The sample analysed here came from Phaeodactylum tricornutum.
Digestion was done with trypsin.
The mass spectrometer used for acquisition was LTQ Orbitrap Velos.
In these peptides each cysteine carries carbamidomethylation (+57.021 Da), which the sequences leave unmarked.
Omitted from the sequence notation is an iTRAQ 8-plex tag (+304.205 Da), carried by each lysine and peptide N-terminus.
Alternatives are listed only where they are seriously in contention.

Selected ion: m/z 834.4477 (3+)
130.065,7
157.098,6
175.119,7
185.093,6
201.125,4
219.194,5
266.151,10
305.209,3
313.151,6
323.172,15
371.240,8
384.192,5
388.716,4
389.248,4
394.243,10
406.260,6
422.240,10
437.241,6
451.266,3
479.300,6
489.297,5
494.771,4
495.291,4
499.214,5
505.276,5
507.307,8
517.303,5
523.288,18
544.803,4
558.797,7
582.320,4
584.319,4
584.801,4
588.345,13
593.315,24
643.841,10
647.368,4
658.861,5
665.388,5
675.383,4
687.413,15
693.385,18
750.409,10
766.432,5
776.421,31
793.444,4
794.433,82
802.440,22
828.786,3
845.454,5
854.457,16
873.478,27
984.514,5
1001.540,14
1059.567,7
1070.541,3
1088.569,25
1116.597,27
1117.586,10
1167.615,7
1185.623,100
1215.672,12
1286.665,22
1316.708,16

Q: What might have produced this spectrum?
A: TTWTPPAGVTPSQADVAQTIR
Posterior probability: 0.99

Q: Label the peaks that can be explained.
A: 157.10 is int(GV), 175.12 is y1, 185.09 is int(PS), 201.13 is int(VT), 266.15 is int(PPA), 313.15 is int(PSQ), 323.17 is int(PPAG), 371.24 is y3-H2O, 389.25 is y3, 406.26 is b1, 422.24 is int(PPAGV), 437.24 is y8++, 489.30 is b2-H2O, 499.21 is int(PSQAD), 507.31 is b2, 517.30 is y4, 523.29 is int(PPAGVT), 584.80 is y11-NH3++, 588.35 is y5, 593.32 is y11++, 643.84 is y12++, 665.39 is a3, 675.38 is b3-H2O, 687.41 is y6, 693.39 is b3, 776.42 is b4-H2O, 794.43 is b4, 802.44 is y7, 845.45 is y17-H2O++, 854.46 is y17++, 873.48 is y8, 984.51 is y9-NH3, 1001.54 is y9, 1059.57 is b7, 1070.54 is y10-H2O, 1088.57 is y10, 1116.60 is b8, 1167.62 is y11-H2O, 1185.62 is y11, 1215.67 is b9, 1286.67 is y12, 1316.71 is b10

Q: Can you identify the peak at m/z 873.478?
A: The peak at m/z 873.478 is the ion y8, which here means the last 8 residues (ADVAQTIR), charge 1+.

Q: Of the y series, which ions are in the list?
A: y1, y3, y4, y5, y6, y7, y8, y9, y10, y11, y12 and y17.

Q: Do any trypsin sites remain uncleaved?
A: It has none.